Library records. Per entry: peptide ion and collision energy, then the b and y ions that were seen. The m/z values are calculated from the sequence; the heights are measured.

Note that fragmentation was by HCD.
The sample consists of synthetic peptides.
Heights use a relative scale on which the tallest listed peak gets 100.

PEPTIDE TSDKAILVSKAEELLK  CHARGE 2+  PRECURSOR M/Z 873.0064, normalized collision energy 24
147.113 19 y1
260.197 33 y2
373.281 17 y3
432.209 27 b4
503.246 47 b5
616.330 87 b6
702.403 34 y6
721.453 50 y13^2
729.414 50 b7
743.412 26 b14^2
778.967 19 y14^2
799.954 80 b15^2
828.483 100 b8
830.498 16 y7
917.530 98 y8
1016.599 63 y9
1129.683 70 y10
1242.767 65 y11
1313.804 56 y12
1485.816 33 b14

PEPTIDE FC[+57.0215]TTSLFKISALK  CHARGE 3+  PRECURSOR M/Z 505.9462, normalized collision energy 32
147.113 100 y1
260.197 18 y2
308.106 42 b2
330.226 5 y6^2
331.234 8 y3
403.760 7 y7^2
418.266 38 y4
460.302 8 y8^2
503.818 39 y9^2
531.350 35 y5
554.342 33 y10^2
604.866 67 y11^2
659.445 26 y6
684.881 62 y12^2
710.318 7 b6
806.513 52 y7
919.598 16 y8
1006.630 30 y9
1107.677 22 y10

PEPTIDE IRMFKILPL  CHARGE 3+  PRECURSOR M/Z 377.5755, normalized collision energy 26
132.102 17 y1
229.155 32 y2
395.244 49 b6^2
451.786 100 b7^2
500.312 19 b8^2
548.301 14 b4
676.396 34 b5
789.480 31 b6

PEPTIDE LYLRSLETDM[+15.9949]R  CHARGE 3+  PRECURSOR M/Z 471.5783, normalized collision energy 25
175.119 1 y1
219.094 1 y3^2
269.618 3 y4^2
273.674 1 b4^2
277.155 9 b2
317.190 1 b5^2
322.154 17 y2
334.139 1 y5^2
373.732 1 b6^2
390.239 1 b3
390.681 1 y6^2
437.181 3 y3
438.253 1 b7^2
488.777 1 b8^2
512.248 6 y8^2
538.229 11 y4
568.790 100 y9^2
633.372 2 b5
650.322 68 y10^2
667.272 6 y5
746.456 4 b6
780.356 1 y6
867.388 1 y7
875.499 2 b7

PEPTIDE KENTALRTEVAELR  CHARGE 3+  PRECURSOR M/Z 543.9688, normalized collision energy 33
175.119 19 y1
244.645 1 y4^2
258.145 4 b2
288.203 54 y2
294.179 1 y5^2
329.182 1 b6^2
372.188 1 b3
407.233 2 b7^2
409.224 1 y7^2
417.246 2 y3
457.756 1 b8^2
473.235 1 b4
487.275 3 y8^2
488.283 6 y4
522.278 4 b9^2
543.817 10 y9^2
571.812 2 b10^2
579.336 14 y10^2
587.351 7 y5
607.330 3 b11^2
629.859 17 y11^2
657.357 1 b6
671.852 8 b12^2
686.881 77 y12^2
716.394 2 y6
728.394 1 b13^2
751.402 100 y13^2
817.441 5 y7

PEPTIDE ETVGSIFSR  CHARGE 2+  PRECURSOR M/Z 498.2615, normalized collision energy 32
175.119 7 y1
231.098 9 b2
261.655 1 y4^2
262.151 9 y2
330.166 1 b3
383.216 1 y7^2
387.187 1 b4
409.219 29 y3
522.303 20 y4
609.336 24 y5
666.357 100 y6
765.425 37 y7
866.473 2 y8

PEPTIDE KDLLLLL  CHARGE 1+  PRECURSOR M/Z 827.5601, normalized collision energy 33
132.102 1 y1
244.129 59 b2
245.186 8 y2
357.213 95 b3
358.270 2 y3
470.297 91 b4
471.354 1 y4
583.381 100 b5
584.438 1 y5
696.465 50 b6

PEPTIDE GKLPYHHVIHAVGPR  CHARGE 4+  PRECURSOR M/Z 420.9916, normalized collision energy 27
136.589 1 y2^2
165.100 1 y3^2
175.119 2 y1
186.124 24 b2
214.634 1 y4^2
250.153 2 y5^2
272.172 2 y2
299.208 12 b3
318.682 17 y6^2
329.193 36 y3
329.195 36 y9^3
348.695 2 b6^2
349.203 1 b9^3
374.881 10 y10^3
375.224 7 y7^2
394.889 12 b10^3
396.261 1 b4
417.224 5 b7^2
418.568 5 b11^3
424.759 6 y8^2
428.262 24 y4
429.235 7 y11^3
451.591 1 b12^3
461.586 100 y12^3
466.759 3 b8^2
470.598 1 b13^3
493.288 27 y9^2
499.281 81 y13^3
502.949 1 b14^3
523.301 6 b9^2
559.324 2 b5
561.818 15 y10^2
591.830 8 b10^2
627.349 3 b11^2
636.358 7 y6
643.349 8 y11^2
691.876 7 y12^2
696.383 2 b6
749.442 5 y7
833.442 1 b7
848.510 2 y8
932.510 1 b8
985.569 1 y9
1045.594 1 b9

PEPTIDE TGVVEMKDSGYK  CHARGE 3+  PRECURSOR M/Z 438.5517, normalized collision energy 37
147.113 100 y1
159.076 26 b2
258.145 25 b3
310.176 11 y2
367.198 13 y3
414.700 14 y7^2
454.230 44 y4
569.257 30 y5
697.352 23 y6
828.392 24 y7
957.435 20 y8
1056.503 11 y9

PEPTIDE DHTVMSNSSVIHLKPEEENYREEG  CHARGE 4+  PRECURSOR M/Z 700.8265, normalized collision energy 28
253.093 100 b2
354.141 24 b3
393.166 6 b7^2
436.682 6 b8^2
453.209 16 b4
498.235 4 y12^3
543.922 27 y13^3
581.616 23 y14^3
584.250 12 b5
614.639 4 y15^3
626.260 18 y10^2
643.650 7 y16^3
653.289 16 y5
654.804 10 b12^2
671.282 6 b6
672.660 9 y17^3
690.307 17 y11^2
711.346 6 b13^2
739.685 18 y19^3
746.849 16 y12^2
767.332 20 y6
783.366 33 y20^3
785.325 10 b7
815.379 84 y13^2
816.388 22 y21^3
871.921 53 y14^2
896.374 10 y7
921.455 21 y15^2
964.971 20 y16^2
1008.487 15 y17^2
1025.417 7 y8
1058.457 7 b10
1065.509 11 y18^2
1109.025 17 y19^2
1174.545 20 y20^2
1251.512 21 y10
1379.607 6 y11

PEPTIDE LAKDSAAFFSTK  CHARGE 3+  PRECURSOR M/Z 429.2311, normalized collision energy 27
147.113 15 y1
168.100 1 y3^2
185.128 7 b2
214.629 1 b4^2
241.634 9 y4^2
248.160 24 y2
258.145 2 b5^2
293.663 7 b6^2
313.223 2 b3
315.168 26 y5^2
329.182 4 b7^2
335.193 65 y3
350.687 2 y6^2
386.205 1 y7^2
402.716 1 b8^2
428.250 5 b4
476.250 1 b9^2
482.261 100 y4
515.282 6 b5
551.282 12 y10^2
586.320 32 b6
586.801 21 y11^2
629.329 61 y5
657.357 35 b7
700.366 25 y6
771.404 2 y7
804.425 6 b8
858.436 3 y8
973.463 9 y9

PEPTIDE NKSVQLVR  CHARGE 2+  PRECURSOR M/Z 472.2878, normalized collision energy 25
175.119 21 y1
243.145 18 b2
330.177 9 b3
335.698 6 b6^2
387.271 6 y3
415.266 16 y7^2
429.246 4 b4
515.330 10 y4
614.398 18 y5
670.388 4 b6
701.430 100 y6